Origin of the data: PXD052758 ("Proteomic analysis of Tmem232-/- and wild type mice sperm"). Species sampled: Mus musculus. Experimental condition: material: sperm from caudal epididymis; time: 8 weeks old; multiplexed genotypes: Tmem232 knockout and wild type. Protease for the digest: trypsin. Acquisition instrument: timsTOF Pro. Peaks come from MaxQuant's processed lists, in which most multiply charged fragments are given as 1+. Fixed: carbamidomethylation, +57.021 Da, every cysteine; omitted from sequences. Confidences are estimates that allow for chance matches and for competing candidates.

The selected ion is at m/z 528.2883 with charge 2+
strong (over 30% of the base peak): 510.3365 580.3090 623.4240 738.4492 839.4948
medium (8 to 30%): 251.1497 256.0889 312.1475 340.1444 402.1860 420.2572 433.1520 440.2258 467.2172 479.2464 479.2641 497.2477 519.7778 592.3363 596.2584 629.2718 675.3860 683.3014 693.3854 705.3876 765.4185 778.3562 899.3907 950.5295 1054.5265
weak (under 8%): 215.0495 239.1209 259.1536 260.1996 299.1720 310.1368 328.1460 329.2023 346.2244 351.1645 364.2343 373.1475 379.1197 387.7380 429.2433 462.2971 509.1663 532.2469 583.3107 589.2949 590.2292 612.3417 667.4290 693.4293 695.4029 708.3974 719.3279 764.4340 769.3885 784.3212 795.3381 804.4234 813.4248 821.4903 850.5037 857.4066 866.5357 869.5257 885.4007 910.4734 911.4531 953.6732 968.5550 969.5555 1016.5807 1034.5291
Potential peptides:
- SETDIHILK: 0.99
Elemental formula: C46H78N12O16
Calculated monoisotopic mass: 1054.5659 Da
Share of listed intensity explained: 39%
Bonds covered: 7 of 8
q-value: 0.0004
Protein's organism: Mus musculus
Neutral mass: 1054.562 Da
Termini: one end was not made by the enzyme
Marked peaks: 260.1996 [y2]; 364.2343 [int IHI]; 420.2572 [y7++]; 433.1520 [b4]; 479.2641 [int DIHI]; 510.3365 [y4]; 519.7778 [parent-NH3++]; 623.4240 [y5]; 683.3014 [b6]; 738.4492 [y6]; 821.4903 [y7-H2O]; 839.4948 [y7]; 950.5295 [y8-H2O]; 968.5550 [y8]; 969.5555 [y8 isotope]